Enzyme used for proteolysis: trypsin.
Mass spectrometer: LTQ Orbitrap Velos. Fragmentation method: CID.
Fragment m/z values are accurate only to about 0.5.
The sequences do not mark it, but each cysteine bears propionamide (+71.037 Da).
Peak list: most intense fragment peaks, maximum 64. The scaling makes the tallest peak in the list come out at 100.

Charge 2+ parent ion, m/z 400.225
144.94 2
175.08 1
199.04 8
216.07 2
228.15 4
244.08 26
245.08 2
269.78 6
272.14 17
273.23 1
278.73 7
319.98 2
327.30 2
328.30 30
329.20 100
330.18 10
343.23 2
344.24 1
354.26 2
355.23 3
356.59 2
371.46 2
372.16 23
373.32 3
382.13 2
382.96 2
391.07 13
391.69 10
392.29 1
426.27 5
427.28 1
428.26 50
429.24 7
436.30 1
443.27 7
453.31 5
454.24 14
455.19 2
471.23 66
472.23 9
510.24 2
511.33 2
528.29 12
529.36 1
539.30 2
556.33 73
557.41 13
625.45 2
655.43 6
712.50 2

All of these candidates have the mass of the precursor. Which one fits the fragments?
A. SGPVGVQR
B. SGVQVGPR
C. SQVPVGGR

Option B. Match counts for b and y ions: 7 for A, 16 for B and 6 for C.

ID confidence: 99%
Peak labels:
216.07  a3
244.08  b3
272.14  y2
278.73  y5^2
328.30  y6^2
329.20  y3
355.23  b4-NH3
372.16  b4
373.32  b4 13C
391.07  p-H2O^2
428.26  y4
429.24  y4 13C
443.27  a5
453.31  b5-H2O
454.24  b5-NH3
455.19  b5-NH3 13C
471.23  b5
472.23  b5 13C
510.24  b6-H2O
528.29  b6
529.36  b6 13C
539.30  y5-NH3
556.33  y5
557.41  y5 13C
655.43  y6